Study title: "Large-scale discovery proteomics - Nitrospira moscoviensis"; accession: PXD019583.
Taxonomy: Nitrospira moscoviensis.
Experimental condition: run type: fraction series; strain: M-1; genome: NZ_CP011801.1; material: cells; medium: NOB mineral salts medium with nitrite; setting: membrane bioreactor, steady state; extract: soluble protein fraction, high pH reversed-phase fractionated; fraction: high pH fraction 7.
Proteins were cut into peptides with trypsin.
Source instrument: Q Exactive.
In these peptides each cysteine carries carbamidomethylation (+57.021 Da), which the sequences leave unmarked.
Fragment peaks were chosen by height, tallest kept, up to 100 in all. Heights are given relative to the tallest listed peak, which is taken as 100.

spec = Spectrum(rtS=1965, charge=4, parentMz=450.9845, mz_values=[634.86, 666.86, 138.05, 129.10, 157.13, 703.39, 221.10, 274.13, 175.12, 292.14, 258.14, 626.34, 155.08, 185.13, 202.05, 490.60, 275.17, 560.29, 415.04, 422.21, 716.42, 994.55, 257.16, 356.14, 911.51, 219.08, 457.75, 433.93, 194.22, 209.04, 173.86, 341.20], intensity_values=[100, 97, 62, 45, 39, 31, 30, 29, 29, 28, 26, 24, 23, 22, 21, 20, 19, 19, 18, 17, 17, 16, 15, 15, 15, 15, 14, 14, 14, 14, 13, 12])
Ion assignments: 275.17 (y2 +QK), 422.21 (y3 +M(ox)), 666.86 (y11(2+)), 490.60 (y12(3+) +H), 185.13 (b2 +IA), 560.29 (b10(2+)), 129.10 (y1-18), 257.16 (y2-18), 258.14 (y2-17), 634.86 (y11-64(2+)), 157.13 (a2), 356.14 (internal-AM(ox)H)
Assignment: IAM(ox)HPSRPNVLFM(ox)QK, probability 90%
Modifications: oxidation on M3 and oxidation on M13
Elemental formula: C79H129N23O21S2
Calculated monoisotopic mass: 1799.9175 Da
Error: -4.8 ppm
Matched intensity: 50%
Backbone bonds with an ion: 6 of 14
From protein: Exo-alpha-sialidase (NITMOv2_0447, A0A0K2G7E8)
Position in protein: 242-256
Organism: Nitrospira moscoviensis
Observed mass: 1799.909 Da
Residues whose order the peaks leave open: I1-A2, P5-V10, L11-F12, Q14-K15